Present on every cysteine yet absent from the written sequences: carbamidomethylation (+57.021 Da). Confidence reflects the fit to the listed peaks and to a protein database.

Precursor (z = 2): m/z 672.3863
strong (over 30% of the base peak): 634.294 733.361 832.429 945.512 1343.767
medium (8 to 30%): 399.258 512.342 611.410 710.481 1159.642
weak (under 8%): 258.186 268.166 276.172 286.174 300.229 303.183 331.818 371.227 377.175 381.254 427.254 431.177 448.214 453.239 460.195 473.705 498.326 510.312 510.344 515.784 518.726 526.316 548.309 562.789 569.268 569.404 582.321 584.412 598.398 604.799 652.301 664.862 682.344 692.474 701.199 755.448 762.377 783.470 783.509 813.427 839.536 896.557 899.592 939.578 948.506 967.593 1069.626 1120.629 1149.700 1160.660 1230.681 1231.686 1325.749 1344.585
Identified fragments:
internal-AK(+86.04): 286.174
y(3)+: 377.175
b(3)+: 399.258
y(4)+: 448.214
internal-AK(+86.04)LV: 498.326
b(4)+: 512.342
b(5)+: 611.410
y(5)+: 634.294
b(6)-H2O+: 692.474
b(6)+: 710.481
y(6)+: 733.361
y(7)+: 832.429
b(7)+: 896.557
y(8)+: 945.512
b(8)+: 967.593
y(9)+: 1159.642
y(10)+: 1230.681
y(10)+ isotope: 1231.686
precursor+: 1343.767
Proposed peptides:
  IAK(+86.04)LVVWASDR, 0.90
Modifications: hydroxyisobutyrylation on K3
Theoretical neutral mass: 1342.7609 Da
Error: -2.1 ppm
Explained intensity: 84%
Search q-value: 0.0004
Taxon: Mus musculus
Observed mass: 1342.758 Da
Cleavage: one end was not made by the enzyme
Order not shown by the fragments: S9-R11

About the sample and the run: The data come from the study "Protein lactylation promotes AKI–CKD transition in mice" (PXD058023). The sample comes from Mus musculus. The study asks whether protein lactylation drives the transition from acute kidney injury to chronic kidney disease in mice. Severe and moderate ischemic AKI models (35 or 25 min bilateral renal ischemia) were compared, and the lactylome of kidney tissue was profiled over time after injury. Recorded for this sample: material: kidney. The protease here was trypsin. The mass spectrometer used for acquisition was timsTOF Pro. These are deconvoluted peaks, so an ion of higher charge, the precursor included, can appear at its 1+ m/z.